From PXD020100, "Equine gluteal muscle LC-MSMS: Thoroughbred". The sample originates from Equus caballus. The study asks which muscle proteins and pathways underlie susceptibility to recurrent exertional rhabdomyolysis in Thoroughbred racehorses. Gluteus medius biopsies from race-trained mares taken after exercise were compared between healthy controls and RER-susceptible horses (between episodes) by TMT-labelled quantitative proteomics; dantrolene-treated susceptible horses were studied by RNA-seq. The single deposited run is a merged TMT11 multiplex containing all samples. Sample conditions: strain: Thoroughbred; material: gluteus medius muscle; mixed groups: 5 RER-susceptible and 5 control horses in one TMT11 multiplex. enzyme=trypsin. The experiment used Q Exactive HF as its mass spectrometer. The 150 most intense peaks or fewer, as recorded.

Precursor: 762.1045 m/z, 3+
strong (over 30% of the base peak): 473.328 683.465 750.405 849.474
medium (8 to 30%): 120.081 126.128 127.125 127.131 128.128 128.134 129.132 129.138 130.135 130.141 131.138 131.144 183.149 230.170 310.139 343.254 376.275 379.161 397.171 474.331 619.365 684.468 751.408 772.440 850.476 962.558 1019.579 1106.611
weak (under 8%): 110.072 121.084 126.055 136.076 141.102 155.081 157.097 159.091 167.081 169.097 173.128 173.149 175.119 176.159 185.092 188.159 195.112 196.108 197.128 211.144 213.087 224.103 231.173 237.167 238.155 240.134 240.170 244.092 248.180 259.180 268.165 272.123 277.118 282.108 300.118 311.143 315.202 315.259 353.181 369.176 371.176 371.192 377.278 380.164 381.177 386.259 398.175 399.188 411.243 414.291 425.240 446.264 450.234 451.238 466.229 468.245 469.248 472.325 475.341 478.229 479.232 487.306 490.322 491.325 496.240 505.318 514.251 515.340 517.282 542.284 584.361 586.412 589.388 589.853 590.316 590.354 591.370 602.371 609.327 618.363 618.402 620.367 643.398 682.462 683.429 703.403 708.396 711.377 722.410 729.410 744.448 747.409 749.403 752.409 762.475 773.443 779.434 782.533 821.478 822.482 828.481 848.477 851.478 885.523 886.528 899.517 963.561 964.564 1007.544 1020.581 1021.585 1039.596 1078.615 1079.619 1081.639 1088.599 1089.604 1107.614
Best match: (tmt)-LFEMVLGSPPDSVPLPK(tmt), 0.99
Modified residues: a TMT 6/10/11-plex tag on the N-terminus and a TMT 6/10/11-plex tag on K17; Molecular formula: C101[13C]8H176N20[15N]2O28S; Calculated mass: 2283.2954 Da; Mass error: -1.6 ppm; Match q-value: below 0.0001; From protein: MICOS complex subunit MIC60 (IMMT, F6R6Y0); Residues: 85-101; Neutral mass: 2283.292 Da; Order not shown by the fragments: P10-S12
Peak annotations: 120.081 (immonium F), 121.084 (immonium F 13C), 126.128 (tag reporter), 127.125 (tag reporter), 127.131 (tag reporter), 128.128 (tag reporter), 128.134 (tag reporter), 129.132 (tag reporter), 129.138 (tag reporter), 130.135 (tag reporter), 130.141 (tag reporter), 131.138 (tag reporter), 131.144 (tag reporter), 157.097 (int(SP-CO)), 167.081 (int(SP-H2O)), 183.149 (int(PL-CO)), 185.092 (int(SP)), 195.112 (int(PP)), 197.128 (int(VP)), 211.144 (int(PL)), 213.087 (int(PD)), 230.170 (cleaved tag), 231.173 (cleaved tag 13C), 237.167 (y2++), 277.118 (int(FE)), 282.108 (int(PDS-H2O)), 300.118 (int(PDS)), 310.139 (int(PPD)), 311.143 (int(PPD) 13C), 315.259 (a1+), 343.254 (b1+), 376.275 (y1+), 377.278 (y1+ 13C), 397.171 (int(SPPD)), 398.175 (int(SPPD) 13C), 399.188 (int(PDSV)), 473.328 (y2+), 474.331 (y2+ 13C), 490.322 (b2+), 491.325 (b2+ 13C), 496.240 (int(PPDSV)), 586.412 (y3+), 589.853 (y9++), 590.354 (y9++ 13C), 591.370 (a3+), 609.327 (int(PDSVPL)), 619.365 (b3+), 620.367 (b3+ 13C), 683.465 (y4+), 684.468 (y4+ 13C), 722.410 (a4+), 750.405 (b4+), 751.408 (b4+ 13C), 752.409 (b4+ 13C2), 782.533 (y5+), 821.478 (a5+), 822.482 (a5+ 13C), 849.474 (b5+), 850.476 (b5+ 13C), 851.478 (b5+ 13C2), 962.558 (b6+), 963.561 (b6+ 13C), 964.564 (b6+ 13C2), 1019.579 (b7+), 1020.581 (b7+ 13C), 1021.585 (b7+ 13C2), 1078.615 (a8+), 1079.619 (a8+ 13C), 1081.639 (y8+), 1088.599 (b8-H2O+), 1089.604 (b8-H2O+ 13C), 1106.611 (b8+), 1107.614 (b8+ 13C)